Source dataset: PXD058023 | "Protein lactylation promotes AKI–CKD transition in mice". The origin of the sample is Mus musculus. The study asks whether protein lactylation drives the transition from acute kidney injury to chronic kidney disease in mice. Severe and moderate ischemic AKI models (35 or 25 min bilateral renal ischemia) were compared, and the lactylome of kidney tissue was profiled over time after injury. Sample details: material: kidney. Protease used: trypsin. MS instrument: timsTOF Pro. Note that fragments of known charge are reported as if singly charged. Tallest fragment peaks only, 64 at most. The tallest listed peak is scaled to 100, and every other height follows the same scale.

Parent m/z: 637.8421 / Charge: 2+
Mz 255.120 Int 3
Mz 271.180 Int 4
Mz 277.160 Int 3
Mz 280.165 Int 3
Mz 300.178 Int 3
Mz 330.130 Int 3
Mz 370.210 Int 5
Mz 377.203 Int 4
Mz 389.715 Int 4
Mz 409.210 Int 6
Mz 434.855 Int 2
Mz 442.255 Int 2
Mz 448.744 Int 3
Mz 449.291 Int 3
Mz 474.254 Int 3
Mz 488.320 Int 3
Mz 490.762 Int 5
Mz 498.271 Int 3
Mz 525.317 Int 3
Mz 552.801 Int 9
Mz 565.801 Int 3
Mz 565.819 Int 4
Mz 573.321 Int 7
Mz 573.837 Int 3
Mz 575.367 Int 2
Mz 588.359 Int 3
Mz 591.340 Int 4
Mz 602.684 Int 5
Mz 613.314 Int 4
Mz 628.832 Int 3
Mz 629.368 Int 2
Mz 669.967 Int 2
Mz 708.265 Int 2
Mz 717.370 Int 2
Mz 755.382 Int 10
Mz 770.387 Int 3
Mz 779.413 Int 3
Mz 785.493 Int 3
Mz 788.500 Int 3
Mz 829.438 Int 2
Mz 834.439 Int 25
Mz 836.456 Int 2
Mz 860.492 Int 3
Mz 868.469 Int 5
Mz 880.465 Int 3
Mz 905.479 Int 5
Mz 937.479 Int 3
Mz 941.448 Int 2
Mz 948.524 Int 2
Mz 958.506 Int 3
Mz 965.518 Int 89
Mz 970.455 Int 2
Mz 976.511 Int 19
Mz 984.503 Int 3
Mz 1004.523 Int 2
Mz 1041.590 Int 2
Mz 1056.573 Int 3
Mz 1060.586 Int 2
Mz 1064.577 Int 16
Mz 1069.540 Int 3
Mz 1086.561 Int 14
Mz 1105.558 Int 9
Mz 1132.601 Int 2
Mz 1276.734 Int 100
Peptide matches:
1. GLQAAGWK[+86.0368]TEK [90%]
PTMs: hydroxyisobutyrylation on K8
Error: +2.3 ppm
Neutral mass: 1273.670 Da
Residues the ladder does not order: G1-Q3, T9-K11
What each peak is:
Mz 255.120 Int 3 "unassigned"
Mz 271.180 Int 4 "a3"
Mz 277.160 Int 3 "unassigned"
Mz 280.165 Int 3 "unassigned"
Mz 300.178 Int 3 "unassigned"
Mz 330.130 Int 3 "unassigned"
Mz 370.210 Int 5 "b4"
Mz 377.203 Int 4 "y3"
Mz 389.715 Int 4 "unassigned"
Mz 409.210 Int 6 "y6-NH3++"
Mz 434.855 Int 2 "unassigned"
Mz 442.255 Int 2 "unassigned"
Mz 448.744 Int 3 "unassigned"
Mz 449.291 Int 3 "unassigned"
Mz 474.254 Int 3 "unassigned"
Mz 488.320 Int 3 "unassigned"
Mz 490.762 Int 5 "unassigned"
Mz 498.271 Int 3 "b6"
Mz 525.317 Int 3 "unassigned"
Mz 552.801 Int 9 "unassigned"
Mz 565.801 Int 3 "unassigned"
Mz 565.819 Int 4 "unassigned"
Mz 573.321 Int 7 "y4-H2O"
Mz 573.837 Int 3 "unassigned"
Mz 575.367 Int 2 "unassigned"
Mz 588.359 Int 3 "unassigned"
Mz 591.340 Int 4 "y4"
Mz 602.684 Int 5 "unassigned"
Mz 613.314 Int 4 "unassigned"
Mz 628.832 Int 3 "prec-H2O++"
Mz 629.368 Int 2 "unassigned"
Mz 669.967 Int 2 "unassigned"
Mz 708.265 Int 2 "unassigned"
Mz 717.370 Int 2 "unassigned"
Mz 755.382 Int 10 "unassigned"
Mz 770.387 Int 3 "unassigned"
Mz 779.413 Int 3 "unassigned"
Mz 785.493 Int 3 "unassigned"
Mz 788.500 Int 3 "unassigned"
Mz 829.438 Int 2 "unassigned"
Mz 834.439 Int 25 "y6"
Mz 836.456 Int 2 "unassigned"
Mz 860.492 Int 3 "unassigned"
Mz 868.469 Int 5 "unassigned"
Mz 880.465 Int 3 "b8-H2O"
Mz 905.479 Int 5 "y7"
Mz 937.479 Int 3 "unassigned"
Mz 941.448 Int 2 "unassigned"
Mz 948.524 Int 2 "unassigned"
Mz 958.506 Int 3 "y8-H2O"
Mz 965.518 Int 89 "unassigned"
Mz 970.455 Int 2 "unassigned"
Mz 976.511 Int 19 "y8"
Mz 984.503 Int 3 "unassigned"
Mz 1004.523 Int 2 "unassigned"
Mz 1041.590 Int 2 "unassigned"
Mz 1056.573 Int 3 "unassigned"
Mz 1060.586 Int 2 "unassigned"
Mz 1064.577 Int 16 "unassigned"
Mz 1069.540 Int 3 "unassigned"
Mz 1086.561 Int 14 "y9-H2O"
Mz 1105.558 Int 9 "unassigned"
Mz 1132.601 Int 2 "unassigned"
Mz 1276.734 Int 100 "unassigned"